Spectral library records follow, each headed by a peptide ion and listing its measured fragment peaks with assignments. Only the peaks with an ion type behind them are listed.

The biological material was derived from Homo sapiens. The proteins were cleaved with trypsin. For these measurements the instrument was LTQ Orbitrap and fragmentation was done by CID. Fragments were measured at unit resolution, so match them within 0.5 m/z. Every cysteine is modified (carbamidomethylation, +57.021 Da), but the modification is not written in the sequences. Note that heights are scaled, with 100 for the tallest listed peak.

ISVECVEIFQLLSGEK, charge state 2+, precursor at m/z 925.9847
533.3 17 y5
646.5 37 y6
757.5 15 y7-NH3
817.2 28 b7
826.1 13 y14^2
1034.6 23 y9
1163.6 100 y10
1205.3 35 b10
1262.6 14 y11
1300.6 13 b11-H2O
1318.7 33 b11
1422.6 29 y12
1431.8 30 b12
1518.6 13 b13
1551.9 17 y13
Assignment confidence: 0.99